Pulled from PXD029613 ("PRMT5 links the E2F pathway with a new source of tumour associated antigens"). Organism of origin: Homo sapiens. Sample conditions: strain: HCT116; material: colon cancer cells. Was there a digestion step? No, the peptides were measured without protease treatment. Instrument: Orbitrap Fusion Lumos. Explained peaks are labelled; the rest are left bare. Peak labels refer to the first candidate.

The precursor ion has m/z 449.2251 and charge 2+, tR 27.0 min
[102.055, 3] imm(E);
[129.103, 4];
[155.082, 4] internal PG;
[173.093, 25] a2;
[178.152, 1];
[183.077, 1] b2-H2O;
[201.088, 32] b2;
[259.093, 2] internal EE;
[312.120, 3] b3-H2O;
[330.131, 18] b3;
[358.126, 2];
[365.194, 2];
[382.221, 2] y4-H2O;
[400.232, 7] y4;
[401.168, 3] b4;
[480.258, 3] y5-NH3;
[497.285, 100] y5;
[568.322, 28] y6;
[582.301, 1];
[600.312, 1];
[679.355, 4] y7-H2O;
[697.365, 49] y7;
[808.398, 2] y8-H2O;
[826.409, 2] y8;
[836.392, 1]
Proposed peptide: AEEAPGARP, 0.75; or EAEAPRAPG, 0.20
The fragments do not clearly separate these candidates.
Precursor neutral mass: 896.436 Da